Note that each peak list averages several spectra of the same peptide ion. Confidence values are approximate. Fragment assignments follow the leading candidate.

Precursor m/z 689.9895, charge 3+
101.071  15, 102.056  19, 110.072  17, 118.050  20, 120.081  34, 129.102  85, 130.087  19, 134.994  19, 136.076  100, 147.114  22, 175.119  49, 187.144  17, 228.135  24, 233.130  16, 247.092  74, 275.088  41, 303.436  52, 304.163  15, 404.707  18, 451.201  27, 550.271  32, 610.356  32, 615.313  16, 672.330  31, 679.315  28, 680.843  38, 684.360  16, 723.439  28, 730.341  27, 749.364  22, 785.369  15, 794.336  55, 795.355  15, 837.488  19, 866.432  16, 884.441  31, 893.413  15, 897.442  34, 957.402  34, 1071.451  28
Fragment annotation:
* 175.12 = y1+ +R
* 304.16 = y2+ +E
* 451.20 = y3+ +M[Oxidation]
* 550.27 = y4+ +V
* 679.32 = y5+ +E
* 794.34 = y6+ +D
* 957.40 = y7+ +Y
* 1071.45 = y8+ +N
* 897.44 = y15++
* 275.09 = b2+ +[Carboxymethyl]-SE
* 785.37 = b7+
* 884.44 = b8+ +V
* 615.31 = y5-CH4SO+
* 730.34 = y6-CH4SO+
* 893.41 = y7-CH4SO+
* 866.43 = b8-H2O+
* 118.05 = a1+
* 247.09 = a2+
* 228.14 = internal LN
* 610.36 = internal PIKGDV
* 102.06 = Imm-E
* 136.08 = Imm-Y
Best candidate: [Carboxymethyl]-SEPIKGDVLNYDEVM[Oxidation]ER
Match confidence: almost certain
Alternative assignments: none in contention
Calculated monoisotopic mass: 2066.9467 Da | Cleavages seen: 11 of 16 | Protein match: Formate acetyltransferase 1 (pflB, P09373) | Protein positions: 463-479

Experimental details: The analysed material came from Escherichia coli. Frag. method: HCD.